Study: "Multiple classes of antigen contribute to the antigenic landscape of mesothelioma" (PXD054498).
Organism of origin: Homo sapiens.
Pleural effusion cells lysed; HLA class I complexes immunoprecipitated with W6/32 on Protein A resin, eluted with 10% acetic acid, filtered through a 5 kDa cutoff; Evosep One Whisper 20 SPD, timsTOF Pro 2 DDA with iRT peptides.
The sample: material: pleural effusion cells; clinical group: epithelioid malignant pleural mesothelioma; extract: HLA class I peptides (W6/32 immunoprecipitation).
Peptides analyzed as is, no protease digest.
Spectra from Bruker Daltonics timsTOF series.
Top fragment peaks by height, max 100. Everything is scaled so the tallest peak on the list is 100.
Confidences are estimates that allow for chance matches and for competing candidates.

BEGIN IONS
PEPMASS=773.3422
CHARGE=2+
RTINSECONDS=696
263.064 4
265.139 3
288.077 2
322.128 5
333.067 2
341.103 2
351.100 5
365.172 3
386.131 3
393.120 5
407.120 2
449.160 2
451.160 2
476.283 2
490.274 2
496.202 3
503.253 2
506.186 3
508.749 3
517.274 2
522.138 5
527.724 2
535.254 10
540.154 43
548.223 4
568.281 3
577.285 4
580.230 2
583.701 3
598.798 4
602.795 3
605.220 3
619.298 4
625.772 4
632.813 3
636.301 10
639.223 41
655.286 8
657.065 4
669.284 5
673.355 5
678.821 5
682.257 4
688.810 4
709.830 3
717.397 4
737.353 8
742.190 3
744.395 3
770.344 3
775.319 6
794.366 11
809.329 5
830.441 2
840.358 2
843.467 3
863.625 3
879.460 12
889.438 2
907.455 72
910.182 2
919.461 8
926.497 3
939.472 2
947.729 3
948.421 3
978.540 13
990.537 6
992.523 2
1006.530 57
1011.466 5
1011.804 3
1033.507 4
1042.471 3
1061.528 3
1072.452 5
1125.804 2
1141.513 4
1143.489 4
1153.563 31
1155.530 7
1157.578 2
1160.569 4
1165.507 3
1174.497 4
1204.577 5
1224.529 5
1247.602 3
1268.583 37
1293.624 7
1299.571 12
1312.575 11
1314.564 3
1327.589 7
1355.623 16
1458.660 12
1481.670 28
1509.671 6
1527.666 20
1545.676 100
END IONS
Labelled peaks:
- 263.064: int(M[+15.9949]D)
- 322.128: b3
- 393.120: y4
- 407.120: int(M[+15.9949]DSG)
- 449.160: int(VM[+15.9949]DS)
- 522.138: y5-H2O
- 535.254: b5
- 540.154: y5
- 568.281: b11-H2O(2+)
- 577.285: b11(2+)
- 619.298: b6-NH3
- 625.772: b12-H2O(2+)
- 636.301: b6
- 639.223: y6
- 669.284: b13-H2O(2+)
- 737.353: b7
- 794.366: b8
- 809.329: y8
- 879.460: a9
- 889.438: b9-H2O
- 907.455: b9
- 978.540: a10
- 1006.530: b10
- 1153.563: b11
- 1204.577: b12-CH4SO
- 1224.529: y12
- 1268.583: b12
- 1355.623: b13
- 1545.676: precursor
Matches:
1) YASGRTTGIVM[+15.9949]DSGD	99%
Chemical formula: C62H100N18O26S | Mass error: -5.1 ppm | Share of listed intensity explained: 62% | Backbone bonds with an ion: 10 of 14 | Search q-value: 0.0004 | Precursor neutral mass: 1544.670 Da